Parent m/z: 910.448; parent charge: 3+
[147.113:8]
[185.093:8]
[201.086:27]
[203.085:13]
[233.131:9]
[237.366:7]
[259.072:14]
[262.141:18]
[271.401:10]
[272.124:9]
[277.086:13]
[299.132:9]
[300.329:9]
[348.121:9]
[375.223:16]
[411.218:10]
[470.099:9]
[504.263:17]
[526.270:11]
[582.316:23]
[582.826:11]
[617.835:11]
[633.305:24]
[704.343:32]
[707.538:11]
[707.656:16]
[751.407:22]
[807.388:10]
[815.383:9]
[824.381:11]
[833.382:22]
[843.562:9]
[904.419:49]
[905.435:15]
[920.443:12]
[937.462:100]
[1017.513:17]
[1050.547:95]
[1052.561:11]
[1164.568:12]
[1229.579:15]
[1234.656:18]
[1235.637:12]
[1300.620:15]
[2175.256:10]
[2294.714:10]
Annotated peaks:
mz,ion
937.462,b9
1050.547,b10
904.419,y8
704.343,y6
201.086,EA internal
633.305,y5
833.382,y7
751.407,b7
1234.656,b12
262.141,y2
504.263,y4
1017.513,y9
375.223,y3
1300.620,y12-CH4SO
1229.579,y11-CH4SO
259.072,EM[Oxidation]-H2O internal
203.085,AM internal
277.086,EM[Oxidation] internal
920.443,b9-NH3
1164.568,y10
272.124,AEA internal
815.383,y7-H2O
348.121,AEM[Oxidation] internal
299.132,PSN internal
185.093,PS internal
147.113,y1
Sequence: IPSNPLEADILAMAEM[Oxidation]IAEAEELDK (confidence 55%) or IPSNPLEADILAM[Oxidation]AEMIAEAEELDK (confidence 45%)
The site of the modification is ambiguous.
From protein: Zinc finger MYM-type protein 3 (ZMYM3, Q14202); Position in protein: 923-947; Measured neutral mass: 2728.322 Da

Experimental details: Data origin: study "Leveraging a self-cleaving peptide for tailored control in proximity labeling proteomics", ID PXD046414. The biological source of the sample is Homo sapiens. Sample conditions: material: cells; extract: streptavidin pull-down of biotinylated proteins. Enzymatic digestion was performed using trypsin. Analysis was carried out on Q Exactive HF. Charge deconvolution was applied to those fragments whose charge was readable.